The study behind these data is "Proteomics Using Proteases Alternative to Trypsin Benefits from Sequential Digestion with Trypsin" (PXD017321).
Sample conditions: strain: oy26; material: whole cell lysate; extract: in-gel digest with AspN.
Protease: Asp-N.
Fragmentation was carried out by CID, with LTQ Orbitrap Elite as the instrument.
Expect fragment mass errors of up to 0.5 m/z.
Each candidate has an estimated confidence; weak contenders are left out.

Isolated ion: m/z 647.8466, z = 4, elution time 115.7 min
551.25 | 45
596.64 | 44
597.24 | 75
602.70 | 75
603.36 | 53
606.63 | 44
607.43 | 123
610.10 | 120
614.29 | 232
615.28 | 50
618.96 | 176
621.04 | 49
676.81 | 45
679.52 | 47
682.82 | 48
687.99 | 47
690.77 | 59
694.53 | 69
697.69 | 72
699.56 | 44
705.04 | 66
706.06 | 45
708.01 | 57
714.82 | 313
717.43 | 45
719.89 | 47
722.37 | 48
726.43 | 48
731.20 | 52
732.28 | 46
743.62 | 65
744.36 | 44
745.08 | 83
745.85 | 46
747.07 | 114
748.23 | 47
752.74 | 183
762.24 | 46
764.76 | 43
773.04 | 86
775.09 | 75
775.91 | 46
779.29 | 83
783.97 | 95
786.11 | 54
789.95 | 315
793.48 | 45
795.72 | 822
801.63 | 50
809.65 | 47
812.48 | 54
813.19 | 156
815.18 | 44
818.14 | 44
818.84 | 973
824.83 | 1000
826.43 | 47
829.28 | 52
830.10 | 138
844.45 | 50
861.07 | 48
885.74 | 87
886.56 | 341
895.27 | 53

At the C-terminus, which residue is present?
Valine [V].

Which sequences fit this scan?
1) DAQLEKVYAFHLEILKELNESV (85%)

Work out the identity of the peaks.
714.82	b18^3+
773.04	b13^2+